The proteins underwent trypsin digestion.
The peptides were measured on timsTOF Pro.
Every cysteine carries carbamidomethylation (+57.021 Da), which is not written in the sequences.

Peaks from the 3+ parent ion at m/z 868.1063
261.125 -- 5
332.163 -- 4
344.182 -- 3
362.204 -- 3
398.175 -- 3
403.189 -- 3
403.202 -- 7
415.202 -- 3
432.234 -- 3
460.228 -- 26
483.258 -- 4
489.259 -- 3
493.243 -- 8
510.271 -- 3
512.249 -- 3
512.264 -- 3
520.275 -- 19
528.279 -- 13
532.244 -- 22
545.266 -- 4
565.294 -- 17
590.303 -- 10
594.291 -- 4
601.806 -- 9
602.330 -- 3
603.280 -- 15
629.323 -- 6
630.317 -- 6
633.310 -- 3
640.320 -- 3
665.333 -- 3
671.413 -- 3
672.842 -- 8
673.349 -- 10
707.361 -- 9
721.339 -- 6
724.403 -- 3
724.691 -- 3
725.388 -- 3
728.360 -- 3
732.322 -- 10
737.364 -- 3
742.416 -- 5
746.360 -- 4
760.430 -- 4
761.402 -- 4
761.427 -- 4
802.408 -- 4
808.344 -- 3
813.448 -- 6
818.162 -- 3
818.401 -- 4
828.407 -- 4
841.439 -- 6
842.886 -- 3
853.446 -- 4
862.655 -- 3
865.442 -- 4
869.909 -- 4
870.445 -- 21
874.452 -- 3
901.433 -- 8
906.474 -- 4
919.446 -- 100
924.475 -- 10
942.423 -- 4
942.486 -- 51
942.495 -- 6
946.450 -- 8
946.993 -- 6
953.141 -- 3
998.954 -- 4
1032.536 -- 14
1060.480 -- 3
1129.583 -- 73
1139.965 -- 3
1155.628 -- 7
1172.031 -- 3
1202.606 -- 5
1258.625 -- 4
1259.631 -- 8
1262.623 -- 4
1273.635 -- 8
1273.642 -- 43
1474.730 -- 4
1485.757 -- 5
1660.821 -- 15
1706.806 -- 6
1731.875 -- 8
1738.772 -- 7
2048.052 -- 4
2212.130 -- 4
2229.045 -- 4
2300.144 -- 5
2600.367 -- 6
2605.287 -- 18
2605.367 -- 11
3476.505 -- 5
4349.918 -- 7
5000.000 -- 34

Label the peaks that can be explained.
{"489.259": "y(3)", "590.303": "y(4)", "721.339": "y(5)", "919.446": "y(7)", "460.228": "y(7) 2+", "1032.536": "y(8)", "1129.583": "y(9)", "565.294": "y(9) 2+", "1258.625": "y(10)", "665.333": "y(11) 2+", "1660.821": "y(14)", "1731.875": "y(15)", "528.279": "b(5)", "629.323": "b(6)", "742.416": "b(7)", "942.486": "b(9)", "1202.606": "b(11)", "1273.642": "b(12)", "2300.144": "b(21)", "403.189": "y(6)-NH3 2+", "901.433": "y(7)-H2O", "398.175": "b(4)-NH3", "510.271": "b(5)-H2O", "724.403": "b(7)-H2O", "725.388": "b(7)-NH3", "853.446": "b(8)-H2O", "924.475": "b(9)-H2O", "261.125": "PY internal", "332.163": "APY internal", "344.182": "TLE internal", "532.244": "PYAAE internal"}

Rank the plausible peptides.
QGQTITLEAPYAAEPLPTMTWQR (almost certain, 99%)

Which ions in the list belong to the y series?
y3, y4, y5, y7, y8, y9, y10, y11, y14 and y15.